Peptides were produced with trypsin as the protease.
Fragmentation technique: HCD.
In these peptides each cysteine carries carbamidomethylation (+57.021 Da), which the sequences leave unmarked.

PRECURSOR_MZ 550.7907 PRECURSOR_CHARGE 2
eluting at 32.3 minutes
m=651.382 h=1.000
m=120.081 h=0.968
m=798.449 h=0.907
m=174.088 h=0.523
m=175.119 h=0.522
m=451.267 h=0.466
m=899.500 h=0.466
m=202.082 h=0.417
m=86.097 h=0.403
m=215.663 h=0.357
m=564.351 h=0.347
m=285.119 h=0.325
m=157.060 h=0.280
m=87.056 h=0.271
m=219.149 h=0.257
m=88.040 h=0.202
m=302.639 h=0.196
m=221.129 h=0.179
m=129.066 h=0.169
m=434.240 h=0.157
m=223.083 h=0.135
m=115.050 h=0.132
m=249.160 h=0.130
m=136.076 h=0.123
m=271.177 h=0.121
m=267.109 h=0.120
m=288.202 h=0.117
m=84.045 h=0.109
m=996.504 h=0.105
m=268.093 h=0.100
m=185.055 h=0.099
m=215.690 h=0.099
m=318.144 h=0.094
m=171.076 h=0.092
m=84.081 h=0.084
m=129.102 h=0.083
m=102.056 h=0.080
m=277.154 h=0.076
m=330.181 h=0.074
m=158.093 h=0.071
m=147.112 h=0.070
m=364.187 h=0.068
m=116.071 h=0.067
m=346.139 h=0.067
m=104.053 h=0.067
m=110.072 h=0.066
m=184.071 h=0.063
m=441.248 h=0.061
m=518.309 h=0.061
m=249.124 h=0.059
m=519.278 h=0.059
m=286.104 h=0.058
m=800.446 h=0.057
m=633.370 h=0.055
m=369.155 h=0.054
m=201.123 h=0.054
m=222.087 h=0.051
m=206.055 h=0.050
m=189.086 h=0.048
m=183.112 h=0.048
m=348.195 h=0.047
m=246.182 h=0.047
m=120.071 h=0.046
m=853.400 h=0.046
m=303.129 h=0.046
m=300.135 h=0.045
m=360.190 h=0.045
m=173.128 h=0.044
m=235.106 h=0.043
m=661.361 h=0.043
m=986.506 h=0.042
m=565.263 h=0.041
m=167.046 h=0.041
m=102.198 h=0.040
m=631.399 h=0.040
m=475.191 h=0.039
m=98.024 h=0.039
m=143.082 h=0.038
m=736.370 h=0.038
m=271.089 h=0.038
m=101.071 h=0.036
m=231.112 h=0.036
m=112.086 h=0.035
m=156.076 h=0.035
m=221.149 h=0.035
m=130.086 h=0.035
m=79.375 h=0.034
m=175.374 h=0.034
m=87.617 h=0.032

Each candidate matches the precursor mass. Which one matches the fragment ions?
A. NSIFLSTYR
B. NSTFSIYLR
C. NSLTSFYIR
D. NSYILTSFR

Option B.

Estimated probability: 99%
Assigned peaks: 175.119 y1+, 288.202 y2+, 451.267 y3+, 564.351 y4+, 651.382 y5+, 798.449 y6+, 899.500 y7+, 202.082 b2+, 303.129 b3+, 158.093 y1-NH3+, 271.177 y2-NH3+, 434.240 y3-NH3+, 633.370 y5-H2O+, 441.248 y7-H2O++, 184.071 b2-H2O+, 185.055 b2-NH3+, 285.119 b3-H2O+, 286.104 b3-NH3+, 87.056 a1+, 174.088 a2+, 171.076 ST-H2O internal, 173.128 SI-CO internal, 183.112 SI-H2O internal, 189.086 ST internal, 201.123 SI internal, 221.129 TF-CO internal, 231.112 TF-H2O internal, 235.106 FS internal, 249.124 TF internal, 249.160 IY-CO internal, 277.154 IY internal, 364.187 SIY internal, 86.097 immonium L/I, 112.086 immonium R-NH3, 120.081 immonium F, 136.076 immonium Y